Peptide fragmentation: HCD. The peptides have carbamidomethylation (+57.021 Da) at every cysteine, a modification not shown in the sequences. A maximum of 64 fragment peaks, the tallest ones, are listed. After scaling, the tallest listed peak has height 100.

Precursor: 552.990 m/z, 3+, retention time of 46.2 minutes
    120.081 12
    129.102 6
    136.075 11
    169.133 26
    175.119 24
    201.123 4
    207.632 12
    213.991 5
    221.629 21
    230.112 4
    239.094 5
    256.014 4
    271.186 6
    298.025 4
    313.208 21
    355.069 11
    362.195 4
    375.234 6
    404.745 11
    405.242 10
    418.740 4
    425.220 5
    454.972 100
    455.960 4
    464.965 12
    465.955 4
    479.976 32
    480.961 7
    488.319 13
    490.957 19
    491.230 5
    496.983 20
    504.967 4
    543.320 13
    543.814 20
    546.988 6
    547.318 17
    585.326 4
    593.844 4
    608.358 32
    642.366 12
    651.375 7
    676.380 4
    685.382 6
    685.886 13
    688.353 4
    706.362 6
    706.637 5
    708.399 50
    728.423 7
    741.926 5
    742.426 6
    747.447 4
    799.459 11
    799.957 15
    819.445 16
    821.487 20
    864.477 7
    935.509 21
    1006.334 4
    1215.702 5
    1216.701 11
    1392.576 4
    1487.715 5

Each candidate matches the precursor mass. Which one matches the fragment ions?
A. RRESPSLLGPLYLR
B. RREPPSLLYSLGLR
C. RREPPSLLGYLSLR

Option C.

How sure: firm
What each peak is: imm. Y = 136.075, y1 = 175.119, b3²⁺ = 221.629, b2 = 313.208, b6²⁺ = 362.195, y3 = 375.234, b7²⁺ = 418.740, b3-NH3 = 425.220, y4 = 488.319, p-H2O³⁺ = 546.988, p-NH3³⁺ = 547.318, b10²⁺ = 585.326, y11²⁺ = 608.358, y5 = 651.375, b12-H2O²⁺ = 676.380, b12²⁺ = 685.382, b6-NH3 = 706.362, y6 = 708.399, b13²⁺ = 741.926, b13²⁺ isotope = 742.426, b7-NH3 = 819.445, y7 = 821.487, y11 = 1215.702